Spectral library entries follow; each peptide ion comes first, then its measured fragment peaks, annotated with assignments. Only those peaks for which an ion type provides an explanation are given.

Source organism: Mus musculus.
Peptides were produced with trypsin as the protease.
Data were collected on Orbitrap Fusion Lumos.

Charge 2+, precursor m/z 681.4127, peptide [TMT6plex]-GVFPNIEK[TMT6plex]
212.102 8 PN internal
230.169 100 cleaved tag
287.190 49 b1
325.186 6 PNI internal
358.263 60 a2
376.273 56 y1
386.258 81 b2
454.227 8 PNIE internal
487.307 6 y2-18
505.313 19 y2
505.332 19 a3
533.325 66 b3
618.398 17 y3
672.899 9 parent-17^2
732.441 9 y4
744.420 17 b5
829.494 95 y5
857.502 18 b6
976.560 33 y6
986.543 8 b7
Reliability: almost certain, 99%

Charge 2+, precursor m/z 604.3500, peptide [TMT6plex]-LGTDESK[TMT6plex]
230.170 100 cleaved tag
315.259 22 a1
343.254 18 b1
376.275 18 y1
400.275 8 b2
463.307 21 y2
473.327 4 a3
501.322 5 b3
574.339 3 y3-18
592.350 38 y3
595.344 10 parent-18^2
616.349 38 b4
707.377 9 y4
717.395 3 a5
745.392 9 b5
804.428 2 a6
808.424 8 y5
832.425 8 b6
847.432 2 y6-18
865.445 41 y6
Reliability: almost certain, 99%